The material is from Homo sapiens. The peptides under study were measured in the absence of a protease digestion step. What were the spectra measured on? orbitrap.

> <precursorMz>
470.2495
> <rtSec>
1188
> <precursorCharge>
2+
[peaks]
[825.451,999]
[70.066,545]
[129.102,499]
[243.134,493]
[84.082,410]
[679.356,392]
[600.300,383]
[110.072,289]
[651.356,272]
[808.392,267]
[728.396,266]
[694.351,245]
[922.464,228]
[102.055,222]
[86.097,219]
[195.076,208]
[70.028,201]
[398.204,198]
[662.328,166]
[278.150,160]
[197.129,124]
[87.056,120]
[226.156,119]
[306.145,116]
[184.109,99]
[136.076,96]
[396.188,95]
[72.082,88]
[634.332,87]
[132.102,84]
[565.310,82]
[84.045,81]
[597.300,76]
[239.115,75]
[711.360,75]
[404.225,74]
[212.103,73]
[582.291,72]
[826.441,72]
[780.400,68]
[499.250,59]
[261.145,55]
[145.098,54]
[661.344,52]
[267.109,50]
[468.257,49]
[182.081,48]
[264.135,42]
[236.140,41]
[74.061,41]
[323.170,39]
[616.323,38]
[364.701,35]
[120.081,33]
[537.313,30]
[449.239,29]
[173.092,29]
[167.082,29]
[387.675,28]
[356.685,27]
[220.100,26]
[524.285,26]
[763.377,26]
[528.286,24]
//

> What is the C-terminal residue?
It is leucine or isoleucine (L/I).

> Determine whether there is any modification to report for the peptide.
Nope.

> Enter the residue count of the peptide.
A total of 8 residues.

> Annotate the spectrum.
132.102 y1
261.145 y2
398.204 y3
499.250 y4
600.300 y5
728.396 y6
364.701 y6(2+)
825.451 y7
212.103 b2
679.356 b6
808.392 b7
243.134 y2-18
582.291 y5-18
711.360 y6-17
404.225 y7-18(2+)
195.076 b2-17
323.170 b3-17
524.285 b5-18
661.344 b6-18
662.328 b6-17
396.188 b7-17(2+)
87.056 a1
184.109 a2
651.356 a6
780.400 a7
226.156 int. PK
239.115 int. TH
267.109 int. HE
468.257 int. KTTH
565.310 int. PKTTH
694.351 int. PKTTHE
70.066 P immonium
74.061 T immonium
84.045 E-18 immonium
84.082 K-17 immonium
86.097 L/I immonium
102.055 E immonium
110.072 H immonium

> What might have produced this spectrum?
NPKTTHEL
Certainty: almost certain